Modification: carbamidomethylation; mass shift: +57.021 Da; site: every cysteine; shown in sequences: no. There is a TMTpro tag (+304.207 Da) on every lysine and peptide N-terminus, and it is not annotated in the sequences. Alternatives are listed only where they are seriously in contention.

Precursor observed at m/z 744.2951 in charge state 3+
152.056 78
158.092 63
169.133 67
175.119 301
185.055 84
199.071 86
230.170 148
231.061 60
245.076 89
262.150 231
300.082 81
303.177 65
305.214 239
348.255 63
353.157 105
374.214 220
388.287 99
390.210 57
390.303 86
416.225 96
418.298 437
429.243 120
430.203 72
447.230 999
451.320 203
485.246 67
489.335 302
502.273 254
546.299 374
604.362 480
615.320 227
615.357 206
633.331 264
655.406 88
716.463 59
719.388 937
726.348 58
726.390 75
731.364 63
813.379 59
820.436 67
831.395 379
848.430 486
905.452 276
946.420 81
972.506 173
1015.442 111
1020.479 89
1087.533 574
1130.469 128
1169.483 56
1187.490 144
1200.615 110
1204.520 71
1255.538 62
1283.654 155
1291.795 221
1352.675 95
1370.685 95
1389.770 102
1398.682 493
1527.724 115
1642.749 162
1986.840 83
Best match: LADDEGDS(ph)DS(ph)ESVGQSR (prob. 0.75); LADDEGDS(ph)DSES(ph)VGQSR (prob. 0.25)
Taxon: Mus musculus
Measured neutral mass: 2229.863 Da
Matched peaks (top candidate):
* 175.119 = y1
* 262.150 = y2
* 390.210 = y3
* 447.230 = y4
* 546.299 = y5
* 633.331 = y6
* 418.298 = b1
* 489.335 = b2
* 604.362 = b3
* 719.388 = b4
* 848.430 = b5
* 905.452 = b6
* 1020.479 = b7
* 158.092 = y1-17
* 430.203 = y4-17
* 615.320 = y6-18
* 831.395 = y8-98
* 946.420 = y9-98
* 1204.520 = b9-98
* 390.303 = a1
* 820.436 = a5
* 231.061 = DD internal
* 245.076 = DE internal
* 305.214 = intact tag

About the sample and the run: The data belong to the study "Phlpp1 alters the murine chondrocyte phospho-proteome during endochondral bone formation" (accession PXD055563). Organism: Mus musculus. Conditions of this sample: material: chondrocytes; extract: phosphopeptide enriched (Fe-NTA); fraction: 12. Cleavage enzyme: trypsin. Analysis was carried out on Orbitrap Fusion Lumos.